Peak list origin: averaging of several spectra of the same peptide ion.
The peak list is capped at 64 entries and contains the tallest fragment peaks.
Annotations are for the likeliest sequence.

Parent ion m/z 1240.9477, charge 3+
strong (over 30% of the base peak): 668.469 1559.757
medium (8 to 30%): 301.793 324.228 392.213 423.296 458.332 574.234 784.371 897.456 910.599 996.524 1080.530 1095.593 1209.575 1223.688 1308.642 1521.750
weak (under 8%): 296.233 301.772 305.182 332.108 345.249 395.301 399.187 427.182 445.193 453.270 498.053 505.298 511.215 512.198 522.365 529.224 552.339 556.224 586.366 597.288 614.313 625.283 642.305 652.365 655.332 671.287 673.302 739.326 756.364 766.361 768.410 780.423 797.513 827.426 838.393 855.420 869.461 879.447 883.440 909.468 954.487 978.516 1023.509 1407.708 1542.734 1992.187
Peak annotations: y3 (305.182), y4 (392.213), y5 (505.298), y6 (652.365), y7 (780.423), y8 (909.468), y9 (1023.509), y10 (1080.530), y11 (1209.575), y12 (1308.642), y13 (1407.708), y14 (1521.750), b15-NH3 2+ (827.426)
Peptide call: VSAAHC(+57.02)YKSGIQVRLGEDN(+0.98)INVVEGNEQFISASK
Confidence: 0.70
Also possible: VSAAHC(+57.02)YKSGIQVRLGEDNIN(+0.98)VVEGNEQFISASK [0.15]
Same sequence; the site is what is uncertain.

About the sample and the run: Sample source (organism): Escherichia coli. The peptide ions were fragmented by HCD.